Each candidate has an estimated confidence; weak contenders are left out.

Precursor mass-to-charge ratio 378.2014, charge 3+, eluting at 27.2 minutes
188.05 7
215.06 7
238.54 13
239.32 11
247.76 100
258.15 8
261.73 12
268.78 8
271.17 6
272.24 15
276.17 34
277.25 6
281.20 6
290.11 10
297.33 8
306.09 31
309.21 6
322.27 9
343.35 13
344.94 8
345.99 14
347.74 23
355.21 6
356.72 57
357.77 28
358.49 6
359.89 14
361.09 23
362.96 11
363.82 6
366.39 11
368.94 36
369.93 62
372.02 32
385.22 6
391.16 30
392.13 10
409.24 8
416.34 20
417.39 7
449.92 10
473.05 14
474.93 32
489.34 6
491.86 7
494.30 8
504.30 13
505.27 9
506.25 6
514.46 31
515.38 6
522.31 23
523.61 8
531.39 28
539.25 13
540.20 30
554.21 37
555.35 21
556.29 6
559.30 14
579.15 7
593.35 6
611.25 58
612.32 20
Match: ALHSLGYRES - 0.99
Mods: none
Monoisotopic mass: 1131.5673 Da
Mass error: +13.3 ppm
Explained intensity: 35%
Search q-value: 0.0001
Order not shown by the fragments: none
Peak assignments: 261.73 (b5²⁺) | 290.11 (b6²⁺) | 306.09 (y5²⁺) | 322.27 (b3) | 362.96 (y6²⁺ or b7-H2O²⁺) | 372.02 (b7²⁺) | 391.16 (y3) | 392.13 (y3+i) | 409.24 (b4) | 449.92 (b8²⁺) | 474.93 (y8²⁺) | 514.46 (b9²⁺) | 522.31 (b5) | 531.39 (y9²⁺) | 554.21 (y4) | 579.15 (b6) | 611.25 (y5) | 612.32 (y5+i)

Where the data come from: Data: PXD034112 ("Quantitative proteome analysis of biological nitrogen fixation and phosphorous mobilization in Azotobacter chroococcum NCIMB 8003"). Sample details: organism: Azotobacter chroococcum; strain: NCIMB 8003; material: cells. Digested with trypsin. Instrument used: Orbitrap Fusion. Fragmentation used: CID. Fragment masses are of low resolution, good to about 0.5 m/z.